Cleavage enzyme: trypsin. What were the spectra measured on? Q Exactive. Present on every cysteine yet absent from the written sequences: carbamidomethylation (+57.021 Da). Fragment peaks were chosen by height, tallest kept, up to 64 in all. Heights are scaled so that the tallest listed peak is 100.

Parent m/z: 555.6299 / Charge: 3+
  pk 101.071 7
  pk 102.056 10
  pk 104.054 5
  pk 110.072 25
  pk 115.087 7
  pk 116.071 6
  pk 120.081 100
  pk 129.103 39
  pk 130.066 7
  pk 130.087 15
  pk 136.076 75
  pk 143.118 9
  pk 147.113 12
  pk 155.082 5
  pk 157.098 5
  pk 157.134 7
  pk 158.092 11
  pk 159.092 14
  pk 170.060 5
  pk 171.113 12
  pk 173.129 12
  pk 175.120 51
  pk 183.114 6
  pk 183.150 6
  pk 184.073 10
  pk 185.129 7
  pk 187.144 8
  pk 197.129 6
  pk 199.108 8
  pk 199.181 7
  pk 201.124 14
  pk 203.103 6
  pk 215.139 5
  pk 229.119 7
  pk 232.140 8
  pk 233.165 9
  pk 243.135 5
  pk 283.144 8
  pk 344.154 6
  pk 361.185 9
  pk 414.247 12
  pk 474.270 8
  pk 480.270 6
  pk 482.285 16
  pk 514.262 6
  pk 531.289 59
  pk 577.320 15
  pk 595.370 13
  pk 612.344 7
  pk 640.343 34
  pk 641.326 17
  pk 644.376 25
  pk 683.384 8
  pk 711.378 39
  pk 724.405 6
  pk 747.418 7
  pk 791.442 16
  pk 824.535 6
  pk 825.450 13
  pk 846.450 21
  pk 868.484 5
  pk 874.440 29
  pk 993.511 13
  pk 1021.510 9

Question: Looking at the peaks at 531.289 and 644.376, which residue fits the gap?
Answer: The gap is 113.087, which matches leucine or isoleucine (L/I), residue mass 113.084.

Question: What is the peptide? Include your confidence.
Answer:
#1 RVSAPEAYFLGLADR - very strong

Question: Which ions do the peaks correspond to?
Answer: y1 175.120 | y3 361.185 | y4 474.270 | y5 531.289 | y6 644.376 | y7 791.442 | b4 414.247 | b6 640.343 | b7 711.378 | b8 874.440 | b9 1021.510 | y1-NH3 158.092 | y3-NH3 344.154 | y5-NH3 514.262 | b2-NH3++ 120.081 | a6 612.344 | a7 683.384 | a8 846.450 | a9 993.511 | LG-CO internal 143.118 | LA-CO internal 157.134 | LG internal 171.113 | LA internal 185.129 | immonium E 102.056 | immonium Y 136.076